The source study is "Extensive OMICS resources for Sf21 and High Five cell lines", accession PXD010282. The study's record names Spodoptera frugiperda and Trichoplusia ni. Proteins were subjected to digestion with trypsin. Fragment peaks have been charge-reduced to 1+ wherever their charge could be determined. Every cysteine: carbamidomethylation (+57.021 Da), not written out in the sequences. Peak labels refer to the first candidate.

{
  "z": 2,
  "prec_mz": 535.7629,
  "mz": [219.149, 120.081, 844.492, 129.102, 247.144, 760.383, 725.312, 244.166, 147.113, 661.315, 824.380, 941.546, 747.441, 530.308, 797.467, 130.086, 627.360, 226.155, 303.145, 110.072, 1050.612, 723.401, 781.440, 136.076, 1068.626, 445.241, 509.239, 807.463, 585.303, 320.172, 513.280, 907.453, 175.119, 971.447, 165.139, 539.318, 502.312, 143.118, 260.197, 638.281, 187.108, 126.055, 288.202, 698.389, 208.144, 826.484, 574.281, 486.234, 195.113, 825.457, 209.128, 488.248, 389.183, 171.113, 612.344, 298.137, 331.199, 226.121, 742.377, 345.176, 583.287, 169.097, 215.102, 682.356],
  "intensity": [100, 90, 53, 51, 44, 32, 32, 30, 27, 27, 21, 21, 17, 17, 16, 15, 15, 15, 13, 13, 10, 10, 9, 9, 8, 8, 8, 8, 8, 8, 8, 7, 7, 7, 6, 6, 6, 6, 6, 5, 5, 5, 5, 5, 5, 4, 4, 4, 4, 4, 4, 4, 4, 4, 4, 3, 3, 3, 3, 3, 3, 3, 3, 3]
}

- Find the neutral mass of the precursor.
  That works out to 1069.511 Da: (m/z − 1.00728) × 2.

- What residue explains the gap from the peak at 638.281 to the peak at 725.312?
  Difference 87.031, in line with serine (S) (residue mass 87.032).

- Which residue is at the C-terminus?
  Lysine, symbol K.

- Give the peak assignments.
  147.113 y1; 509.239 y4; 638.281 y5; 725.312 y6; 824.380 y7; 971.447 y8; 247.144 b2; 129.102 y1-H2O; 130.086 y1-NH3; 345.176 y3-NH3; 445.241 y4-CH4SO; 574.281 y5-CH4SO; 661.315 y6-CH4SO; 760.383 y7-CH4SO; 907.453 y8-CH4SO; 219.149 a2; 120.081 immonium F

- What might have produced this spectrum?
  VFVSEM[+15.9949]NTK
Reliability: very strong

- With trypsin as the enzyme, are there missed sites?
  No site was missed.

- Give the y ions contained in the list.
  y1, y4, y5, y6, y7 and y8.

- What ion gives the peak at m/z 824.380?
  m/z 824.380 is labelled y7, which refers to the last 7 residues (VSEMNTK), charge 1+.